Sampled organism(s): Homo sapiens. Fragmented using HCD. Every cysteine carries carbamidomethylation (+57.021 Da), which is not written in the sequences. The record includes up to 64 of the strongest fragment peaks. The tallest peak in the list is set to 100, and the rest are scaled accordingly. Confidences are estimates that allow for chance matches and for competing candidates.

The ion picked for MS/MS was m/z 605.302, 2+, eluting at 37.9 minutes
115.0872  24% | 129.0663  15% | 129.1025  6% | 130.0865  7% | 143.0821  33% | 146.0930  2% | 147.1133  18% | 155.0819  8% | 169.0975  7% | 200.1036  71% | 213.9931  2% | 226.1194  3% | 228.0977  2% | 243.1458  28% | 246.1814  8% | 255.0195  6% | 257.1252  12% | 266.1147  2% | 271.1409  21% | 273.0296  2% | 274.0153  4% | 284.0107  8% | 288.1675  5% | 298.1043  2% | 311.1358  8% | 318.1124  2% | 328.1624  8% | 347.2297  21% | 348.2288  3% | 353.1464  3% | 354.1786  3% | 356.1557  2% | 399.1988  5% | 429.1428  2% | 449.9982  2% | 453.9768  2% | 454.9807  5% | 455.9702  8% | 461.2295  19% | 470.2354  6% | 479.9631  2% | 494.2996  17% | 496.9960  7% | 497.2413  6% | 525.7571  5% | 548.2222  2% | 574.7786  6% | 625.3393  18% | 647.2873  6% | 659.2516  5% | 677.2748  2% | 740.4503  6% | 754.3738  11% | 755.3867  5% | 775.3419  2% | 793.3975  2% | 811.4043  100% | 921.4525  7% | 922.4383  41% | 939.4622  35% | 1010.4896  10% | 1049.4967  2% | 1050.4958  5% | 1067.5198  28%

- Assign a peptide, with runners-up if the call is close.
    AAGAQGEMFTVK	secure

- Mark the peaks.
  a(2)	115.09
int(AG)	129.07
y(1)-H2O	129.10
y(1)-NH3	130.09
b(2)	143.08
y(1)	147.11
b(3)	200.10
a(4)	243.15
y(2)	246.18
int(GAQ)	257.13
b(4)	271.14
int(GEM)	318.11
int(AGAQ)	328.16
y(3)	347.23
b(5)	399.20
y(8)-H2O²⁺	461.23
y(8)²⁺	470.24
y(4)	494.30
y(9)-NH3²⁺	497.24
y(5)	625.34
y(7)-H2O	793.40
y(7)	811.40
y(8)-H2O	921.45
y(8)-NH3	922.44
y(8)	939.46
y(10)-NH3	1050.50
y(10)	1067.52